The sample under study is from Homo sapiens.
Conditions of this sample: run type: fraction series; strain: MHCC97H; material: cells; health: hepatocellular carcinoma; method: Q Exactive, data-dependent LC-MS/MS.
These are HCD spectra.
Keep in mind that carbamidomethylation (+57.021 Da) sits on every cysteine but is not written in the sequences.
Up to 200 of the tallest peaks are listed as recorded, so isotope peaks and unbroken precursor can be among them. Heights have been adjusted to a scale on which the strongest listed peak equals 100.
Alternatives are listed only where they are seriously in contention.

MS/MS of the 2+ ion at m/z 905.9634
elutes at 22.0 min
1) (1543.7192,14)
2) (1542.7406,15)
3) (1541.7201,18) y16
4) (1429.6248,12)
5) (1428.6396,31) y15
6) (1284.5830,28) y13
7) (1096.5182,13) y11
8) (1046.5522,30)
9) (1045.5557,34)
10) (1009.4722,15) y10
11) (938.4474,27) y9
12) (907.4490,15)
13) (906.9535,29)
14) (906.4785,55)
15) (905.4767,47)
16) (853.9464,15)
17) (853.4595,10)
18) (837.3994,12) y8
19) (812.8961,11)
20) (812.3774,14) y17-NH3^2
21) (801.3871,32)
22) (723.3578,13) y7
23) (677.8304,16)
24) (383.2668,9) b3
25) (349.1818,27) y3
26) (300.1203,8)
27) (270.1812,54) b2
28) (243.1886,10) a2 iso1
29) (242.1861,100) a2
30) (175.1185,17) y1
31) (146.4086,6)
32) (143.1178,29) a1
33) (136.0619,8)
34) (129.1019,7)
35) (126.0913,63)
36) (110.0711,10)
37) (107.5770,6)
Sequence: (+42.01)-KVLGSSTSATNSTSVSSR
How sure: 0.99
Modifications: acetylation on the N-terminus
Calculated mass: 1809.9068 Da
Precursor error: +3.0 ppm
Matched intensity: 48%
Bonds covered: 10 of 17
Protein: PCNA-associated factor (PCLAF, Q15004)
Residues: 24-41
Precursor neutral mass: 1809.912 Da
Stretches of unproven order: K1-V2, G4-S5, S6-T7, S12-V15